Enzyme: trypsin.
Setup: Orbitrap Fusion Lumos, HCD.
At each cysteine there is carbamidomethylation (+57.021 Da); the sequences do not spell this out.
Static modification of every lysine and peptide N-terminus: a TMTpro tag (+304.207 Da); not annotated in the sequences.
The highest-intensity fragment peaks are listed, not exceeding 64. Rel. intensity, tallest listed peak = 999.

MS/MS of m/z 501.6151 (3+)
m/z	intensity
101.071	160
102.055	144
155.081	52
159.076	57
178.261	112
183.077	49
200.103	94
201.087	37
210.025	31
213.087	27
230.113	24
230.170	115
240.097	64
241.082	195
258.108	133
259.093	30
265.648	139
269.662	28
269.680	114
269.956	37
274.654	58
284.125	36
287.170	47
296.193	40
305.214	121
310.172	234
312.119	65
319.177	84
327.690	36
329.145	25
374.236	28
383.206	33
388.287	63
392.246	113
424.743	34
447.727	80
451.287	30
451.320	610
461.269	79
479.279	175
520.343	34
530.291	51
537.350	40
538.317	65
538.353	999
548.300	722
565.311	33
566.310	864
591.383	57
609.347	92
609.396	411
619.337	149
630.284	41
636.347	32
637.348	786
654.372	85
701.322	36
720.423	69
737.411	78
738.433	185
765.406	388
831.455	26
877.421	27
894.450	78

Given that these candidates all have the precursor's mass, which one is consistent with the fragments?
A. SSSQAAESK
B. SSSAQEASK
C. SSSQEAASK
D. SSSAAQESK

Choice B (SSSAQEASK). The matched b and y ions number 8 for A, 10 for B, 8 for C and 7 for D.

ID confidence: secure
Annotated peaks: {"101.07": "immonium Q", "102.06": "immonium E", "159.08": "int(SA)", "183.08": "int(EA-H2O)", "200.10": "int(AQ)", "201.09": "int(EA)", "230.11": "int(QE-CO)", "240.10": "int(QE-H2O)", "258.11": "int(QE)", "269.68": "y2^2+", "296.19": "y3-H2O^2+", "305.21": "whole tag", "329.15": "int(AQE)", "392.25": "b1", "424.74": "y5-H2O^2+", "451.29": "a2", "451.32": "y1", "461.27": "b2-H2O", "479.28": "b2", "520.34": "y2-H2O", "538.32": "a3", "538.35": "y2", "548.30": "b3-H2O", "566.31": "b3", "591.38": "y3-H2O", "619.34": "b4-H2O", "637.35": "b4", "720.42": "y4-H2O", "737.41": "a5", "738.43": "y4", "765.41": "b5", "877.42": "b6-NH3", "894.45": "b6"}